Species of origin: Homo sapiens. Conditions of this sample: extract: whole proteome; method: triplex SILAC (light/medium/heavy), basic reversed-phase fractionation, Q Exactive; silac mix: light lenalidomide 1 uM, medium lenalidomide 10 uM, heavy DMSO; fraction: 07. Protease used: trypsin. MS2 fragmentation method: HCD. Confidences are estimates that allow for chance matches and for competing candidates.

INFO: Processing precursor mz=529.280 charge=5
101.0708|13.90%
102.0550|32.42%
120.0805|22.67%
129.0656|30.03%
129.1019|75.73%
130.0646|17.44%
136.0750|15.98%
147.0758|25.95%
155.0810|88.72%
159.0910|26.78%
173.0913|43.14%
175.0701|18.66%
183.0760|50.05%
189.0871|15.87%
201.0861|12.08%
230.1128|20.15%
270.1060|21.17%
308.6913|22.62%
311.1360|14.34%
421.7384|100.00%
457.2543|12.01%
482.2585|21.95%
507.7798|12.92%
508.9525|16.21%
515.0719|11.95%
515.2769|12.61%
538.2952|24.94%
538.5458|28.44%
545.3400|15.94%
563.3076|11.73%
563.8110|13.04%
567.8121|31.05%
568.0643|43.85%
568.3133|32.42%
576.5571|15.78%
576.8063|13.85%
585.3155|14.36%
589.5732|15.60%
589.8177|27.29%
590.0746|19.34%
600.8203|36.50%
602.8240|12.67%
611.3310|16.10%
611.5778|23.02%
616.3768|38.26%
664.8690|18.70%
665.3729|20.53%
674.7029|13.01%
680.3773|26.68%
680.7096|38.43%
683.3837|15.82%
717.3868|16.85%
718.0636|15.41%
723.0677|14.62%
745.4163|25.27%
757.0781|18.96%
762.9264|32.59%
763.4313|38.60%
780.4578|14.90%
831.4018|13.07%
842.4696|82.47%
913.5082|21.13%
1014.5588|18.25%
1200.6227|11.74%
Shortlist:
  EASSTQDTGKLPVKWTAPEALREK, probability 99%
Mods: none
Molecular formula: C115H188N32O39
Calculated monoisotopic mass: 2641.3711 Da
Explained intensity: 59%
Cleavages seen: 12 of 23
Protein: Tyrosine-protein kinase CSK (CSK, P41240)
Taxon: Homo sapiens
Observed mass: 2641.364 Da
Peaks accounted for: {"101.0708": "Imm-Q", "102.0550": "a1", "129.1019": "y1-H2O", "147.0758": "SS-CO internal", "159.0910": "Imm-W", "173.0913": "a2", "175.0701": "SS internal", "183.0760": "b2-H2O", "189.0871": "ST internal", "201.0861": "b2", "230.1128": "TQ internal", "270.1060": "b3-H2O", "308.6913": "y5++", "421.7384": "y7++", "457.2543": "y8++", "507.7798": "y9++", "508.9525": "y13+++", "545.3400": "y4", "600.8203": "y10++", "616.3768": "y5", "664.8690": "y11++", "665.3729": "y11++ M+1", "680.3773": "y18+++", "680.7096": "y18+++ M+1", "683.3837": "PVKWTA internal", "723.0677": "y19+++", "745.4163": "y6", "762.9264": "y13++", "763.4313": "y13++ M+1", "842.4696": "y7", "913.5082": "y8", "1014.5588": "y9", "1200.6227": "y10"}